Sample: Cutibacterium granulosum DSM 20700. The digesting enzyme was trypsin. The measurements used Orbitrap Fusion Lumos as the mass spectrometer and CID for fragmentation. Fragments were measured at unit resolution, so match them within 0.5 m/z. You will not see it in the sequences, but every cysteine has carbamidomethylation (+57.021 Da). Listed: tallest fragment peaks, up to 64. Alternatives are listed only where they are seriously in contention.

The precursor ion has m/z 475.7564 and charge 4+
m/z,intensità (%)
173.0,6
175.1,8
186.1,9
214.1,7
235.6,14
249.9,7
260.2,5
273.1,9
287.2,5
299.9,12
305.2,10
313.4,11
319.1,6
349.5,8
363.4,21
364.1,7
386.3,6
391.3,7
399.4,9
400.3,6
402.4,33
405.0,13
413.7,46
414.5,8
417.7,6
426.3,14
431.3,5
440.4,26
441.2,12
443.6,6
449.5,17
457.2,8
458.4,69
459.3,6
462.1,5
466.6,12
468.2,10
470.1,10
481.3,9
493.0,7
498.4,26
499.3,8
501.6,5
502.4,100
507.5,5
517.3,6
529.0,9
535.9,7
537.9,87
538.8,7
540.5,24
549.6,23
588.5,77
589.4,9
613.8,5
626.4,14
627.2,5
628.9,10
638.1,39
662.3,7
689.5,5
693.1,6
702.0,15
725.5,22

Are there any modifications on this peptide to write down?
No, none to report.

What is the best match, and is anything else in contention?
* GKNVVQVTASLPYSHSGR | 99%

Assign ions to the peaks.
y1 (175.1), b2 (186.1), y2-H2O (214.1), y3 (319.1), b7++ (363.4), b4 (399.4), y7++ (402.4), b8++ (413.7), b9-H2O++ (440.4), b9++ (449.5), b5-NH3 (481.3), b10++ (493.0), b5 (498.4), b5 isotope (499.3), y9++ (502.4), y10++ (537.9), b11-H2O++ (540.5), b11++ (549.6), y11++ (588.5), b6 (626.4), b6 isotope (627.2), y12++ (638.1), y13++ (702.0), b7 (725.5)

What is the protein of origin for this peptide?
Aminopeptidase N (L860_00670, A0A9X5R3L7), residues 91 to 108 (not unique: other genes encoding it, 1).